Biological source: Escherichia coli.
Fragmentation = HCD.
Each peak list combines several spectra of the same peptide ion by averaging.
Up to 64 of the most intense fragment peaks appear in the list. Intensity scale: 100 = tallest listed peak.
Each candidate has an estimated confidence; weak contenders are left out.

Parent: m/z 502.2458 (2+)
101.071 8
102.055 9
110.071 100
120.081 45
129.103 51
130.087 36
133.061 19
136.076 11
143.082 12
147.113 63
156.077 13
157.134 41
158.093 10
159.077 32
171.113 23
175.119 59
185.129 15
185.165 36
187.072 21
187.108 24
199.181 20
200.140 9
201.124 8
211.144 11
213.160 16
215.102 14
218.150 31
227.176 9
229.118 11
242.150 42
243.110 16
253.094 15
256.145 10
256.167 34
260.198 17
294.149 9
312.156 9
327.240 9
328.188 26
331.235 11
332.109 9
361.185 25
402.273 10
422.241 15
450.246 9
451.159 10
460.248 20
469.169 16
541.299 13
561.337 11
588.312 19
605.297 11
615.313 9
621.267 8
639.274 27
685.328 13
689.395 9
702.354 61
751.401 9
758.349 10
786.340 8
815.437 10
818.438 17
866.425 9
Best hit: HN[Deamidated]SEIGFAK
P(correct): 0.99
Alternative assignments: none
Molecular formula: C44H66N12O15; Calculated mass: 1002.4771 Da; Explained intensity: 37%; Backbone bonds with an ion: 7 of 8; Protein: Mannose-6-phosphate isomerase (manA, P00946); Taxon: Escherichia coli
Ion assignments:
147.113 y1
218.150 y2
422.241 y4
751.401 y7
866.425 y8
253.094 b2
469.169 b4
639.274 b6
786.340 b7
129.103 y1-H2O
130.087 y1-NH3
200.140 y2-H2O
201.124 y2-NH3
451.159 b4-H2O
621.267 b6-H2O
758.349 a7
332.109 internal N[Deamidated]SE
102.055 imm E
110.071 imm H
120.081 imm F